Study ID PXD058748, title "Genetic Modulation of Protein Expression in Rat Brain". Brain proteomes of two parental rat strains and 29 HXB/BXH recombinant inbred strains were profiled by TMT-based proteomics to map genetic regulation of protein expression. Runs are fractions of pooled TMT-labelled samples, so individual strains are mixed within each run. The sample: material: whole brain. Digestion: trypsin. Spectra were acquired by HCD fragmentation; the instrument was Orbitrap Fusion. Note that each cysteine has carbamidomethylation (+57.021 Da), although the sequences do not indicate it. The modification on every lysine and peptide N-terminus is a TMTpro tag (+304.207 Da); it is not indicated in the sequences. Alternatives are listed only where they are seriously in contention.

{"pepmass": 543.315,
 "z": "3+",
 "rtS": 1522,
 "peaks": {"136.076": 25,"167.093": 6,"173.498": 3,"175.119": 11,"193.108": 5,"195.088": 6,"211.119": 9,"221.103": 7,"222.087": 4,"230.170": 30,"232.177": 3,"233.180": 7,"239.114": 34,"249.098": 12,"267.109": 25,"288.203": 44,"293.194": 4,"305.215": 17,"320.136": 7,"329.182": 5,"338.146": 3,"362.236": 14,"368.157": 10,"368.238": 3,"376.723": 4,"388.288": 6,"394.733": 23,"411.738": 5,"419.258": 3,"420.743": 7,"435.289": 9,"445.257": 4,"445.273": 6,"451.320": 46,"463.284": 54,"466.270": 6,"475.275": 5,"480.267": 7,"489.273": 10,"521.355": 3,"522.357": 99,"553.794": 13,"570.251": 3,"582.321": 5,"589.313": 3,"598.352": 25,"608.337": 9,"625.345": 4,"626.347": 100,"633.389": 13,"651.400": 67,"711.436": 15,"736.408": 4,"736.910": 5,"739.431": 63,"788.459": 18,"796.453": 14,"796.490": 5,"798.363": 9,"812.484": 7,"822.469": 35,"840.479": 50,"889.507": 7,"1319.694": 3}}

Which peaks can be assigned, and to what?
| m/z | ion |
|---|---|
| 451.32 | y1 +K |
| 522.36 | y2 +A |
| 651.40 | y3 +E |
| 788.46 | y4 +H |
| 394.73 | y4^2 |
| 889.51 | y5 +T |
| 445.26 | y5^2 |
| 362.24 | b1 +G |
| 463.28 | b2 +T |
| 626.35 | b3 +Y |
| 739.43 | b4 +L |
| 840.48 | b5 +T |
| 489.27 | b6^2 +H |
| 553.79 | b7^2 +E |
| 589.31 | b8^2 +A |
| 633.39 | y3-18 |
| 625.35 | y8-17^2 |
| 445.27 | b2-18 |
| 608.34 | b3-18 |
| 822.47 | b5-18 |
| 480.27 | b6-18^2 |
| 435.29 | a2 |
| 598.35 | a3 |
| 711.44 | a4 |
| 812.48 | a5 |
| 211.12 | int TH-28 |
| 221.10 | int TH-18 |
| 239.11 | int TH |
| 249.10 | int HE-18 |
| 267.11 | int HE |
| 320.14 | int HEA-18 |
| 338.15 | int HEA |
| 368.16 | int THE |
| 136.08 | immonium Y |
| 305.22 | intact tag |

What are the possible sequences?
- GTYLTHEAK (0.99)